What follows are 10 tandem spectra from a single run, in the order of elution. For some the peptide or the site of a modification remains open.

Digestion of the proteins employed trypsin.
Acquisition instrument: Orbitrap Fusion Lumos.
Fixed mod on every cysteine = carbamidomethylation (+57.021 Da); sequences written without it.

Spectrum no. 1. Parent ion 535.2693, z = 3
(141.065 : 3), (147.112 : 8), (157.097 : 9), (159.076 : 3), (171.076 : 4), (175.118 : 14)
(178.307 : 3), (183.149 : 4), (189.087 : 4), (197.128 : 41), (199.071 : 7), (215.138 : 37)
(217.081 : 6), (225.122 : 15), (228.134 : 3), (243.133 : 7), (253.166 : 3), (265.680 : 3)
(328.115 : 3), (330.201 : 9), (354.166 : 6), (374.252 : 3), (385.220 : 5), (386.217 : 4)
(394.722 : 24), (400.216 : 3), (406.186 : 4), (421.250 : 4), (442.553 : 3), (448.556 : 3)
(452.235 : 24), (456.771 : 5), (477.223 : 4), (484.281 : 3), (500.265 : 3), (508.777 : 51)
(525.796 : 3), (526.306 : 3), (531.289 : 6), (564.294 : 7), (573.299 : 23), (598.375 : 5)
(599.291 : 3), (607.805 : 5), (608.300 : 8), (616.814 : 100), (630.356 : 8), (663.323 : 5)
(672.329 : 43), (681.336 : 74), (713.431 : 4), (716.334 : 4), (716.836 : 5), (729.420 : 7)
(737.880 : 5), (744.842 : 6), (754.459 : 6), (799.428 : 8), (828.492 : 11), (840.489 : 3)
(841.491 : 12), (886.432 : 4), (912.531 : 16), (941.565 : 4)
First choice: ELESELDEERK[+14.0157]GR (prob. 70%); else ELESELDEER[+14.0157]KGR (prob. 15%)
Labelled peaks under the best match:
ion	m/z
y1	175.118
int(ES-CO)	189.087
int(ES-H2O)	199.071
a2	215.138
int(ES)	217.081
b2-H2O	225.122
b2	243.133
y4++	265.680
y5++	330.201
b3-H2O	354.166
y3	374.252
y6++	394.722
y7++	452.235
y8-NH3++	500.265
y8++	508.777
y9-H2O++	564.294
y9++	573.299
y10-H2O++	607.805
y10-NH3++	608.300
y10++	616.814
y11-H2O++	672.329
y11++	681.336
y12++	737.880
y7-NH3	886.432

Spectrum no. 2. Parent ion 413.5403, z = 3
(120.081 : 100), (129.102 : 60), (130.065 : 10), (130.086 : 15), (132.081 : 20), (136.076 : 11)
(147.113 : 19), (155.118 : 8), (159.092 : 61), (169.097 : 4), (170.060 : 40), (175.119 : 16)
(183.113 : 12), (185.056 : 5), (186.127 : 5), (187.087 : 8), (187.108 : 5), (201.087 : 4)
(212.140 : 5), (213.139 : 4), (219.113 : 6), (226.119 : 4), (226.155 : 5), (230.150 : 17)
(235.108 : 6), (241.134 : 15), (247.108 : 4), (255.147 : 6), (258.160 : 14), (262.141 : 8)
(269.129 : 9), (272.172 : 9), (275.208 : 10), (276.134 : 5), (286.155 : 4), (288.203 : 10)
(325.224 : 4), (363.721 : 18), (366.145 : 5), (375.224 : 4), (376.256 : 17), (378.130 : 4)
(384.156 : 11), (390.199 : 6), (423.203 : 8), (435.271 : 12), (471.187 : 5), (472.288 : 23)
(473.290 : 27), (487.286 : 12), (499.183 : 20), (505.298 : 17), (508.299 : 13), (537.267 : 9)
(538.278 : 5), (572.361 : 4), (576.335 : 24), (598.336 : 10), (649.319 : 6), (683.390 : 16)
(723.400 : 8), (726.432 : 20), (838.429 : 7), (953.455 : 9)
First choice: WVDN[+0.9840]FAETKK (prob. 99%)
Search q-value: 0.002
Labelled peaks:
ion	m/z
Imm-F	120.081
y1-H2O	129.102
y1-NH3	130.086
y1	147.113
Imm-W	159.092
a2	258.160
y2	275.208
b2	286.155
y3	376.256
int(DN[+0.9840]F)	378.130
y4-H2O	487.286
b4-NH3	499.183
y4	505.298
y5	576.335
y6	723.400
y7	838.429
y8	953.455

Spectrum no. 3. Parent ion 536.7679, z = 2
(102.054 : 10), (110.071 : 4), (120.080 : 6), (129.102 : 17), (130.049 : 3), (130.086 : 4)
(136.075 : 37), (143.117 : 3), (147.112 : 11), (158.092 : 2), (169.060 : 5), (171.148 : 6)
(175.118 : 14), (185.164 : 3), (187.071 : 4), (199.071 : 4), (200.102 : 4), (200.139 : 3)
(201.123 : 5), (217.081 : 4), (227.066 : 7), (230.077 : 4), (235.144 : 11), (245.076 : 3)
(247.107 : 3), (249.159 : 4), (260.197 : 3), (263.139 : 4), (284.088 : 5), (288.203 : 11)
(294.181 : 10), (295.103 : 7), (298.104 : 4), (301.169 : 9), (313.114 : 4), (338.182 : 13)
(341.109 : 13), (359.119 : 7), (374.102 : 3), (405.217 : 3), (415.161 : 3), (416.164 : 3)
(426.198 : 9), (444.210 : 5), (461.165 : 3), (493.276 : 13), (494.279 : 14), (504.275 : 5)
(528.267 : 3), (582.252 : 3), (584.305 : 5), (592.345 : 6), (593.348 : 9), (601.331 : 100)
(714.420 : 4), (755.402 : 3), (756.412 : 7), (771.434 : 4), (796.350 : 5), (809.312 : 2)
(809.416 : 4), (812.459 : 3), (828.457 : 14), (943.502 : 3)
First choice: no peptide assigned

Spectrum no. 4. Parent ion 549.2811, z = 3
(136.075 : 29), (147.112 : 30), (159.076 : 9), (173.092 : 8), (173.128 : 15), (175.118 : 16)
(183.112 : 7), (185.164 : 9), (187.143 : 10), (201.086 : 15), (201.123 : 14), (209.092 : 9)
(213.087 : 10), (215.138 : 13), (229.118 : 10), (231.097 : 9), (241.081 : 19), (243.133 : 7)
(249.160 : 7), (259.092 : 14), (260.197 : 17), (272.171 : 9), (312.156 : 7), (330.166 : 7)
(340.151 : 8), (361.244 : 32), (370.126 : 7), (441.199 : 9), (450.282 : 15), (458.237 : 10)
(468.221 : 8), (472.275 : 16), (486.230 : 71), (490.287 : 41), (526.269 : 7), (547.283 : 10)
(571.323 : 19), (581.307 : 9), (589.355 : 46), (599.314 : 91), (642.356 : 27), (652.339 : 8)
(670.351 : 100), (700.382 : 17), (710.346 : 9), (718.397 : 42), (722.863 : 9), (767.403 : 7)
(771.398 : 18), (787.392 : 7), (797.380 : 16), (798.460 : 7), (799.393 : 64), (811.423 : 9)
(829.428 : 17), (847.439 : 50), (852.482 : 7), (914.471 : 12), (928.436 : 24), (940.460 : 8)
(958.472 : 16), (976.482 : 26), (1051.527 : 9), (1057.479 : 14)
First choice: no reliable match

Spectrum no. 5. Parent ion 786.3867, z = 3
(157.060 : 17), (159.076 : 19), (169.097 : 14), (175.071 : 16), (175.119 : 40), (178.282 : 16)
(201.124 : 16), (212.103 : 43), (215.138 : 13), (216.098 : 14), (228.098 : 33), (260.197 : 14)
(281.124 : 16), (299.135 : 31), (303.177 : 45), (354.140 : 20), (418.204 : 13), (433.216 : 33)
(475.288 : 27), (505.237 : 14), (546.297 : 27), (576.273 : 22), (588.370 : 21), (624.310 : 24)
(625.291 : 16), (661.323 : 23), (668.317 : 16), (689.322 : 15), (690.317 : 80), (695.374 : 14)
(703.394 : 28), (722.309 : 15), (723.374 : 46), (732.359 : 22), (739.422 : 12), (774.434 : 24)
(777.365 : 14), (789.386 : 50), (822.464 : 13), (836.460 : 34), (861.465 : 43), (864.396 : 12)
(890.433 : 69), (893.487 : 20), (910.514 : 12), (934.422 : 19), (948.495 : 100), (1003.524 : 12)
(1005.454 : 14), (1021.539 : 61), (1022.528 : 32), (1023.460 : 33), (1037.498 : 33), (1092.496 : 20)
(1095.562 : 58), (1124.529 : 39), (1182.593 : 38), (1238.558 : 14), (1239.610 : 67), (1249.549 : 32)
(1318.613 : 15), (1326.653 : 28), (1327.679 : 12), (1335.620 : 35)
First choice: GTGLHSAVLGQPNSFTVNASN[+0.9840]AGR isolated at M+1 (prob. 55%); else GTGLHSAVLGQ[+0.9840]PNSFTVNASN[+0.9840]AGR (prob. 20%); else GTGLHSAVLGQPN[+0.9840]SFTVNASN[+0.9840]AGR (prob. 10%)
Labelled peaks under the best match:
ion	m/z
b2	159.076
y1	175.119
int(TV)	201.124
int(PN)	212.103
b3	216.098
int(PNS-H2O)	281.124
int(PNS)	299.135
y3	303.177
y4	418.204
y5	505.237
y6	576.273
b7	624.310
y13++	668.317
y7	690.317
b8	723.374
y8	789.386
b9	836.460
y9	890.433
b10	893.487
b11-H2O	1003.524
b11	1021.539
y10	1037.498
y11	1124.529
y12	1238.558
y13-NH3	1318.613
y13	1335.620

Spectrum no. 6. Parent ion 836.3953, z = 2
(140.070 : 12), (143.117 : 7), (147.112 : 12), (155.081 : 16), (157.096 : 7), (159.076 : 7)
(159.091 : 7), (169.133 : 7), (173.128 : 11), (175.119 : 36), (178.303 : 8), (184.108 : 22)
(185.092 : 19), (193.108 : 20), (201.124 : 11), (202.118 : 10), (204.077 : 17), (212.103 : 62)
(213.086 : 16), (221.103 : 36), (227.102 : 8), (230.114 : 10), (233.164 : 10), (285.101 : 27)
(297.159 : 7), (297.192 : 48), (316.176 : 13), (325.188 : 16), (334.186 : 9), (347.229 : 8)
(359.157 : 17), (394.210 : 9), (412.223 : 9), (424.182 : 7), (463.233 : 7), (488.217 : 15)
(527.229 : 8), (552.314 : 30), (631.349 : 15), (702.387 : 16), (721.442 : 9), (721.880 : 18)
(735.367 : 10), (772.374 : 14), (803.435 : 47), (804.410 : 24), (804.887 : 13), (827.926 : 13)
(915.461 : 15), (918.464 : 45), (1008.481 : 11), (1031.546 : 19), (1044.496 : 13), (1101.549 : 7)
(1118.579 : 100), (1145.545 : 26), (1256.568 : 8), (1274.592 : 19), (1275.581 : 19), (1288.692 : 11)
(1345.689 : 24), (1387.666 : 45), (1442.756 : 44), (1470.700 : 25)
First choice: HMKETEFTDYTLR isolated at M+1 (prob. 90%)
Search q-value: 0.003
Labelled peaks:
ion	m/z
y1	175.119
y4	552.314
y7	915.461
y8	1044.496
y9	1145.545
y10-H2O	1256.568
y10	1274.592

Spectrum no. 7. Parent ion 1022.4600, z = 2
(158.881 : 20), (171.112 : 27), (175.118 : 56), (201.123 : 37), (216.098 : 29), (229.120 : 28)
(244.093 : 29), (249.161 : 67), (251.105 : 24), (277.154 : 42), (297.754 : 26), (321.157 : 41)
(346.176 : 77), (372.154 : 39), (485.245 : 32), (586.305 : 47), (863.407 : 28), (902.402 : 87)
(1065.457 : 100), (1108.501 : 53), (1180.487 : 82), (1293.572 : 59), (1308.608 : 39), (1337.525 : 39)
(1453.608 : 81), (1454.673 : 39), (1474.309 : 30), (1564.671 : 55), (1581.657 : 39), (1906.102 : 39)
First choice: IYSVQCLN[+0.9840]YGGSDTFYR (prob. 99%)
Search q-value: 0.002
Labelled peaks:
ion	m/z
y1	175.118
a2	249.161
b2	277.154
y2-NH3	321.157
b3-H2O	346.176
y3	485.245
y8	902.402
y9	1065.457
y10	1180.487
y11	1293.572
y12	1453.608
y13	1581.657

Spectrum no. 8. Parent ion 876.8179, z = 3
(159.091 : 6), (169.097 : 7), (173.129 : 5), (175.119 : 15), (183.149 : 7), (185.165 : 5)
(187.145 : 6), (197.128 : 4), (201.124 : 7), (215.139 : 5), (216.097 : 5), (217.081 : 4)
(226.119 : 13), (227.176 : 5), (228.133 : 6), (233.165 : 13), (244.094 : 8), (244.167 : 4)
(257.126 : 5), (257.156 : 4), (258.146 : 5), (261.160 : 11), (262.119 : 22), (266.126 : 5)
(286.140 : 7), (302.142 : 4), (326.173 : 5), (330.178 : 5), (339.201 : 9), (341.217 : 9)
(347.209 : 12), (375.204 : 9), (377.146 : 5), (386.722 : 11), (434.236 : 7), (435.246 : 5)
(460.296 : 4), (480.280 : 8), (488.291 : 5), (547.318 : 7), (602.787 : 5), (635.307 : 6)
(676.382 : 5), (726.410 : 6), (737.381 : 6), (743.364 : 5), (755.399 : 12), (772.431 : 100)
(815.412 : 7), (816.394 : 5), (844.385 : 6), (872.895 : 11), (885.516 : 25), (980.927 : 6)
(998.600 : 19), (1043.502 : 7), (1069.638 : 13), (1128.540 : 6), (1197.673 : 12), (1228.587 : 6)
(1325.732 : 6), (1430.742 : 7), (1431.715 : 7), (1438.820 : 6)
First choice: FGGLLVSYHQSIQQALLPQLTSAR isolated at M+1 (prob. 99%)
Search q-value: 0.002
Labelled peaks:
ion	m/z
int(SI-CO)	173.129
y1	175.119
int(LT-CO)	187.145
int(LT-H2O)	197.128
int(SI)	201.124
int(LT)	215.139
int(QS)	216.097
int(PQ)	226.119
int(LL)	227.176
int(GGL)	228.133
int(QQ)	257.126
b3	262.119
int(HQ)	266.126
int(LPQ)	339.201
int(GGLL)	341.217
a4	347.209
b4	375.204
y7++	386.722
y4	434.236
b5	488.291
y5	547.318
y7-NH3	755.399
y7	772.431
b15++	815.412
y8	885.516
y9	998.600
y10	1069.638
y12	1325.732
b13	1430.742
y13	1438.820

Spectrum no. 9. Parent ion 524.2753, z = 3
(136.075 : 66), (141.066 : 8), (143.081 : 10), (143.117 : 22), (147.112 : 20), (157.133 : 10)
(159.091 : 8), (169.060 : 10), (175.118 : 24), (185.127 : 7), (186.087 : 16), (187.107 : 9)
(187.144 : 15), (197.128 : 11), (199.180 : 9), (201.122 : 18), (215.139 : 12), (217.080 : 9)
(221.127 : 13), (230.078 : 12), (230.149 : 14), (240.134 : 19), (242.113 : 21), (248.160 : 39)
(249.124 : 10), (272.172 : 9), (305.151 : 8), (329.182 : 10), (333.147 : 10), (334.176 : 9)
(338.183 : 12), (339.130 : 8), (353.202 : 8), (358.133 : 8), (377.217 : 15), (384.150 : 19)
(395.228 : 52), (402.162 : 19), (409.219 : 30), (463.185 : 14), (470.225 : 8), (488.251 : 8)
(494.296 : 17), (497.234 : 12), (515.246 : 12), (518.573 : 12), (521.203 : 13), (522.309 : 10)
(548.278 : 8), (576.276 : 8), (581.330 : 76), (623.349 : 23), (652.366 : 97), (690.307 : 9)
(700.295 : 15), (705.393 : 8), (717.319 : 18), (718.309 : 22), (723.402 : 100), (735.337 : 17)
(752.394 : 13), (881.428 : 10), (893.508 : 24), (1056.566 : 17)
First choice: ANN[+0.9840]TIYGLAASVFTK (prob. 95%)
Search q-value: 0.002
Labelled peaks:
ion	m/z
Imm-Y	136.075
int(AA)	143.081
y1	147.112
int(LA-CO)	157.133
b2-NH3	169.060
int(LA)	185.127
b2	186.087
int(SV)	187.107
int(TI-CO)	187.144
int(TI-H2O)	197.128
int(TI)	215.139
int(N[+0.9840]T)	217.080
int(FT-CO)	221.127
int(NN[+0.9840])	230.078
y2-H2O	230.149
y2	248.160
int(FT)	249.124
int(AASV)	329.182
int(IYG)	334.176
y7-H2O++	353.202
y3-H2O	377.217
b4-H2O	384.150
y3	395.228
b4	402.162
y4	494.296
b5-H2O	497.234
b5	515.246
y5	581.330
y6	652.366
y7-H2O	705.393
b7-H2O	717.319
b7-NH3	718.309
y7	723.402
y9	893.508
y10	1056.566

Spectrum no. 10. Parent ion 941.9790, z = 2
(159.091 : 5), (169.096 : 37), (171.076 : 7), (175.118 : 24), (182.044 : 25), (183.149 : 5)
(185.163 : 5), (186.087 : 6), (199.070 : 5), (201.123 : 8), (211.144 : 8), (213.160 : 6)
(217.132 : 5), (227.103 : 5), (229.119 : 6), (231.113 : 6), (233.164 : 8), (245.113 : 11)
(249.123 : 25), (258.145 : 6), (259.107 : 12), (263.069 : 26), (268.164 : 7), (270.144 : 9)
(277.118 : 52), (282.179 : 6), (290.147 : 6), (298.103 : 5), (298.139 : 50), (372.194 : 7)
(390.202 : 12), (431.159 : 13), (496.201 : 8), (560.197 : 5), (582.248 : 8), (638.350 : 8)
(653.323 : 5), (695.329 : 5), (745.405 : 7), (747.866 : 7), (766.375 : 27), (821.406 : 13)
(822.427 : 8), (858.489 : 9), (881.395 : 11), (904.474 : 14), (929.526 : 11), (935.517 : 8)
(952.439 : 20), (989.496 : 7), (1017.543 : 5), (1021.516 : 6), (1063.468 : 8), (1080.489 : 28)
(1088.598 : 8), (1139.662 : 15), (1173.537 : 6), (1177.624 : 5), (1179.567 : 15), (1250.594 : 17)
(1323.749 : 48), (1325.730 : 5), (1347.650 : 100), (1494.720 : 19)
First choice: N[+0.9840]M[+15.9949]PAEPSPLALQDLIEK (prob. 99%)
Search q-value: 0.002
Labelled peaks:
ion	m/z
b2-CH4SO	199.070
y2-H2O	258.145
b2	263.069
b4	431.159
b5-CH4SO	496.201
b5	560.197
y6	745.405
y7	858.489
y8	929.526
y10	1139.662
y12	1323.749
b14	1494.720